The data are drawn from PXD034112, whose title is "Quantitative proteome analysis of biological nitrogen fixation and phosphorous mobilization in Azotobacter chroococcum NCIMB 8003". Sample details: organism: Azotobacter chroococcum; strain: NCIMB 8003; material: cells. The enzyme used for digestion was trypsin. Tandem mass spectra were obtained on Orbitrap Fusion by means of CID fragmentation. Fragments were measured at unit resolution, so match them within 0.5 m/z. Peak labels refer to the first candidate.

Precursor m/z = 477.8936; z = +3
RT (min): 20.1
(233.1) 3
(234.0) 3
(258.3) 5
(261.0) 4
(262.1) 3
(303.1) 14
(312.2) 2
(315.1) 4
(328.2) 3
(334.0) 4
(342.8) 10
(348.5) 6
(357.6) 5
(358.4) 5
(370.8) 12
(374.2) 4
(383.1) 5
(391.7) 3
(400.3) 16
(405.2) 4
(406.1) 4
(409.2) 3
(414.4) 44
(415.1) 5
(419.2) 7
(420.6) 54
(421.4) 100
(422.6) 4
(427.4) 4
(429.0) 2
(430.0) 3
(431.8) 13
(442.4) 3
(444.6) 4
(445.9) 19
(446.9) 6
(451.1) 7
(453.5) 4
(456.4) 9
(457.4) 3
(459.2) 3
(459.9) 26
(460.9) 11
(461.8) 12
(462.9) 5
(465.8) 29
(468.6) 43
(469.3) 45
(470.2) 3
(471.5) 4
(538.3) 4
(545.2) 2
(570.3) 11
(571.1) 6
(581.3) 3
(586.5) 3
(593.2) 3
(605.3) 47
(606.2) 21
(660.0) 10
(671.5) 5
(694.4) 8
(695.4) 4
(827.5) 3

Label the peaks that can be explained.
{"605.3": "y6", "303.1": "y6++", "431.8": "y8++ +PC[Carbamidomethyl]", "421.4": "y11+++ +RNE", "660.0": "y12++ +G", "570.3": "b5", "827.5": "b7 +PC[Carbamidomethyl]", "414.4": "b7++", "606.2": "y6 13C"}

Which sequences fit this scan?
IGRNEPC[Carbamidomethyl]PC[Carbamidomethyl]GSGK
ID confidence: very high

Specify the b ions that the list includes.
b5 and b7.

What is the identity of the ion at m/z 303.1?
For m/z 303.1, the assignment is y6++: the last 6 residues (PCGSGK), charge 2+.

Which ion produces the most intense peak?
Ion y11+++ is the peak at m/z 421.4: the last 11 residues (RNEPCPCGSGK), charge 3+.

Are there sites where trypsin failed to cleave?
The missed-cleavage count is 1, with no cut after R3.